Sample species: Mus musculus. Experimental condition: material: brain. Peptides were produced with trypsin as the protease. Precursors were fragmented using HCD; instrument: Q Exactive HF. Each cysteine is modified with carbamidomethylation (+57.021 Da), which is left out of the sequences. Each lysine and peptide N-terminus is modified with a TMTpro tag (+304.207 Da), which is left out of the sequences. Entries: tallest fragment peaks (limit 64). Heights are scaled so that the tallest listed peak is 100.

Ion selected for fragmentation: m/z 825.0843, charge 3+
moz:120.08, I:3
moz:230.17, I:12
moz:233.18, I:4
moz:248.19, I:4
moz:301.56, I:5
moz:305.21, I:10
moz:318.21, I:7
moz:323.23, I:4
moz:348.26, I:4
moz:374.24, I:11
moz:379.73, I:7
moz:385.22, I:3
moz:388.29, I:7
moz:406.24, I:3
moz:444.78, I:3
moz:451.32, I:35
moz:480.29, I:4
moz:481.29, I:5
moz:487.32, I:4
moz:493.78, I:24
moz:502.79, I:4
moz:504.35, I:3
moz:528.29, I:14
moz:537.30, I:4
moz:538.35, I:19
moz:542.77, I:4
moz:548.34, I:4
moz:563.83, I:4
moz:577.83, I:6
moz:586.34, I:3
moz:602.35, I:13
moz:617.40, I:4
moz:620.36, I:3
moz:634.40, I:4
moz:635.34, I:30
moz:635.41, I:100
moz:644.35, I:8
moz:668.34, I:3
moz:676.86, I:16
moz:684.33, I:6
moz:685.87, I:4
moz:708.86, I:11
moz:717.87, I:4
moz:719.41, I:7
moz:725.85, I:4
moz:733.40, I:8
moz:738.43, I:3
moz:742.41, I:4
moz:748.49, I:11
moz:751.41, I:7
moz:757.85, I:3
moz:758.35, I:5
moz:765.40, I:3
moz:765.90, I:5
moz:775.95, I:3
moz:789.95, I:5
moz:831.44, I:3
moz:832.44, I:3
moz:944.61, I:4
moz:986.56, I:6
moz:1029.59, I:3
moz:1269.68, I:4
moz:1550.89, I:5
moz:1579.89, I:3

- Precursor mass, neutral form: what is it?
  Result 2472.231 Da; calc: (m/z − 1.00728) × 3.

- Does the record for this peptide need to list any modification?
  Yes: phosphorylation on S1, phosphorylation on S7 and oxidation on M10.

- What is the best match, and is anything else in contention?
  S[+79.9663]LDRLDS[+79.9663]VDM[+15.9949]LLPSK (0.99)

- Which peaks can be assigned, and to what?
  451.32 is y1 | 538.35 is y2 | 635.41 is y3 | 318.21 is y3^2 | 748.49 is y4 | 542.77 is b6^2 | 617.40 is y3-H2O | 944.61 is y6-CH4SO | 487.32 is b2-H3PO4 | 602.35 is b3-H3PO4 | 379.73 is b4-H3PO4^2 | 986.56 is b6-H3PO4 | 493.78 is b6-H3PO4^2 | 684.33 is b9-H3PO4^2 | 757.85 is b10-H3PO4^2 | 385.22 is int(LDR) | 305.21 is tag ion | 758.35 is b10-H3PO4^2 iso1

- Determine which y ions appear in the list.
  y1, y2, y3 and y4.

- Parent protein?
  Disks large-associated protein 4 (Dlgap4, B1AZP2), residues 415 to 429.

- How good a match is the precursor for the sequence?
  From the calculated m/z, 825.0817, an error of +3.1 ppm follows.

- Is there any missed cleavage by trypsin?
  missed=1; after R4.